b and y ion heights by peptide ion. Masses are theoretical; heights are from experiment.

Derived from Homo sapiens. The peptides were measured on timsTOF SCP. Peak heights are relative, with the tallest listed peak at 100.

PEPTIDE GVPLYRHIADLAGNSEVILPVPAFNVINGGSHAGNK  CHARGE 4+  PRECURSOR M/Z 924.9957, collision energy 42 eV
318.18 39 y_3
421.20 95 y_9++
526.27 46 y_5
527.28 77 y_11++
561.81 64 b_10++
613.31 48 y_6
618.35 59 b_11++
653.87 41 b_12++
670.33 58 y_7
682.38 66 b_13++
686.40 32 b_6
727.35 54 y_8
739.40 73 b_14++
741.88 55 y_15++
782.92 89 b_15++
839.94 66 y_17++
841.39 39 y_9
847.44 56 b_16++
896.48 48 y_18++
896.97 64 b_17++
936.54 43 b_8
953.51 100 b_18++
954.48 31 y_10
1002.55 49 y_20++
1010.05 34 b_19++
1067.08 38 y_21++
1110.59 69 y_22++
1167.59 69 y_12

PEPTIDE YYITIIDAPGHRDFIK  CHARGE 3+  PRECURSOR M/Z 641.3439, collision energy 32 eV
327.13 96 b_2
440.22 87 b_3
485.27 96 y_8++
541.27 31 b_4
578.30 82 y_10++
634.84 27 y_11++
654.35 30 b_5
678.39 61 y_5
691.38 88 y_12++
741.91 100 y_13++
798.45 96 y_14++
815.45 36 y_6
872.47 65 y_7
879.98 61 y_15++
953.50 27 b_8
969.53 93 y_8
1040.56 41 y_9
1050.55 54 b_9
1155.59 74 y_10
1268.67 39 y_11

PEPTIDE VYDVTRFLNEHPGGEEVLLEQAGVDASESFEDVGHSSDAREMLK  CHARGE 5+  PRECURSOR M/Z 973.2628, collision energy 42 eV
391.24 33 y_3
615.80 33 y_11++
676.38 33 y_5
687.84 32 b_11++
747.42 53 y_6
764.88 66 b_13++
860.90 7 y_15++
904.42 88 y_16++
922.43 100 b_16++
968.94 37 y_17++
971.97 61 b_17++
1012.45 80 y_18++
1028.51 63 b_18++
1047.97 32 y_19++
1085.05 68 b_19++
1105.49 47 y_20++
1149.57 14 b_20++
1155.02 48 y_21++
1183.53 61 y_22++
1213.60 7 b_21++
1219.05 91 y_23++
1347.60 56 y_25++

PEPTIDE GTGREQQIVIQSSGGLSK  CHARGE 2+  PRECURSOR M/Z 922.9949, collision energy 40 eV
461.27 37 y_5
635.34 100 y_7
763.39 36 y_8
876.48 46 y_9
969.51 35 b_9
1210.65 33 b_11

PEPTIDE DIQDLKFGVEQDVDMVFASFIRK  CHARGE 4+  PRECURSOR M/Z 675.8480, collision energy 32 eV
282.19 85 y_4++
573.30 34 b_10++
650.40 50 y_5
714.37 7 y_12++
721.44 44 y_6
778.40 100 y_13++
842.92 40 y_14++
868.50 29 y_7
1098.61 63 y_9

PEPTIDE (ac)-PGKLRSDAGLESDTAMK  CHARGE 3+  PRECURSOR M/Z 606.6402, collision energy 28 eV
278.15 13 y_2
297.69 60 b_5++
325.19 32 b_3
398.72 93 b_7++
447.72 43 y_8++
450.24 46 y_4
462.75 75 b_9++
519.29 78 b_10++
565.27 38 y_5
583.81 50 b_11++
652.30 58 y_6
684.84 88 b_13++
735.37 48 b_14++
747.37 100 y_14++
770.88 55 b_15++
781.34 70 y_7
836.40 77 b_16++
867.47 57 b_8
894.42 51 y_8
924.49 22 b_9
951.45 44 y_9
1022.48 45 y_10

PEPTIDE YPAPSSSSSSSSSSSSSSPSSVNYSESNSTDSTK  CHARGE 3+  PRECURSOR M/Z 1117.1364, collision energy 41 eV
450.22 31 y_4
551.27 58 y_5
609.76 74 y_11++
638.30 100 y_6
666.78 14 y_12++
752.34 41 y_7
777.34 44 b_8
839.37 29 y_8
851.87 35 y_16++
895.39 66 y_17++
951.41 45 b_10
968.42 47 y_9
982.42 38 y_19++
1038.44 32 b_11
1055.45 47 y_10
1156.49 44 y_23++
1431.62 50 y_13
1560.63 34 b_17

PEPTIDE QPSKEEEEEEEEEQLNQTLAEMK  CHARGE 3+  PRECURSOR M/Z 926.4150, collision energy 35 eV
278.15 85 y_2
407.20 67 y_3
478.23 100 y_4
591.32 65 y_5
692.36 64 y_6
717.35 18 y_12++
737.30 83 b_12++
865.85 100 b_14++
922.39 82 b_15++
934.47 37 y_8
1047.55 85 y_9
1086.46 40 b_9

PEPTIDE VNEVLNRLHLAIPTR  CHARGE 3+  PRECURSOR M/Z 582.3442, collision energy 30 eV
373.22 100 y_3
557.34 81 y_5
630.36 89 b_11++
652.40 79 y_11++
766.46 78 y_13++
807.48 62 y_7
823.48 91 y_14++

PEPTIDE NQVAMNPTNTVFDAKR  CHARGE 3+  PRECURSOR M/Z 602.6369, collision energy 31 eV
243.11 39 b_2
303.21 10 y_2
318.68 14 y_5++
342.18 60 b_3
368.21 12 y_6++
374.25 41 y_3
413.21 26 b_4
418.73 9 y_7++
475.76 16 y_8++
489.28 20 y_4
526.28 23 y_9++
544.25 13 b_5
574.81 100 y_10++
631.83 60 y_11++
636.35 63 y_5
658.30 27 b_6
697.35 31 y_12++
732.87 58 y_13++
735.41 52 y_6
755.35 11 b_7
782.40 49 y_14++
836.46 53 y_7
846.43 16 y_15++
856.40 8 b_8
950.51 46 y_8
970.44 7 b_9
1051.55 14 y_9
1071.49 3 b_10
1148.61 21 y_10
1262.65 7 y_11

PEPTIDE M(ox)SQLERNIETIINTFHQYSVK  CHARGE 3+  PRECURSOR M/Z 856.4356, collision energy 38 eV
333.21 66 y_3
381.20 6 y_6++
494.75 100 b_8++
496.28 59 y_4
505.26 24 y_8++
559.27 93 b_9++
562.28 73 y_9++
605.26 50 b_5
609.79 84 b_10++
618.82 51 y_10++
624.34 30 y_5
722.88 76 b_12++
761.36 47 b_6
761.39 41 y_6
790.41 35 y_13++
903.96 55 b_15++
908.46 36 y_7
972.49 36 b_16++
988.49 49 b_8
1009.51 18 y_8
1117.53 32 b_9
1123.55 25 y_9
1167.12 66 y_19++
1211.10 57 b_20++
1236.64 40 y_10

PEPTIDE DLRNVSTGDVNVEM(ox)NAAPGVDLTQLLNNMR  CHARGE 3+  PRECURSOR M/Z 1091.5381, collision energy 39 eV
306.16 57 y_2
385.22 25 b_3
420.20 39 y_3
534.25 57 y_4
586.29 37 b_11++
598.33 40 b_5
647.33 58 y_5
685.36 63 b_6
687.36 87 y_12++
700.34 37 b_13++
735.89 100 y_13++
760.41 49 y_6
771.41 59 y_14++
773.86 47 b_14++
786.41 47 b_7
806.93 35 y_15++
843.43 30 b_8
863.95 21 y_16++
866.40 45 b_16++
888.47 42 y_7
901.92 70 b_17++
958.46 37 b_9
978.96 48 b_19++
1001.99 43 y_18++
1028.49 27 b_20++
1142.55 58 b_22++
1171.57 46 b_11
1217.63 30 y_10
1316.70 33 y_11
1370.18 12 b_26++
1470.77 23 y_13

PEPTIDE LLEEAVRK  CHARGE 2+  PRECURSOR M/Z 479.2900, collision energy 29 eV
227.18 32 b_2
303.21 53 y_2
356.22 24 b_3
402.28 38 y_3
473.32 29 y_4
485.26 27 b_4
602.36 53 y_5
655.37 21 b_6
731.40 100 y_6
811.47 27 b_7
844.49 29 y_7